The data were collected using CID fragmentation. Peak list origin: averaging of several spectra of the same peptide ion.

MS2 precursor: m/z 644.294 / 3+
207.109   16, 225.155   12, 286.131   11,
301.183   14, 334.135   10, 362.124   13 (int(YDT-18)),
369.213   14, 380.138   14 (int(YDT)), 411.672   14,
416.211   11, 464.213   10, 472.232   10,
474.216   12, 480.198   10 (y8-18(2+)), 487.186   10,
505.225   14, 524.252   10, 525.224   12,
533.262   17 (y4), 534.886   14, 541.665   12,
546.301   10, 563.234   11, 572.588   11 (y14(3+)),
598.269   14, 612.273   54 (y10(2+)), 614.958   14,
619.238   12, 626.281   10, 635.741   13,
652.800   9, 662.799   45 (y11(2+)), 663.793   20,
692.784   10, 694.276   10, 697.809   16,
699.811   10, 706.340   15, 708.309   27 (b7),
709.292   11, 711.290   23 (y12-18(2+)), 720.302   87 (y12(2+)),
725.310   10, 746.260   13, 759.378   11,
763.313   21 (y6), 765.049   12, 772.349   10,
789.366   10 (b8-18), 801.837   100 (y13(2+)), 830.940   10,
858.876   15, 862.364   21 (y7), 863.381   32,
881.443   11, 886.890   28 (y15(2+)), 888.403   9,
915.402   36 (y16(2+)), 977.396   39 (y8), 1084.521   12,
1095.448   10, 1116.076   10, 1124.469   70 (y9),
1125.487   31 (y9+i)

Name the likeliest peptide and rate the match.
1. TGGLYDTVFDVDDDKDR | 0.99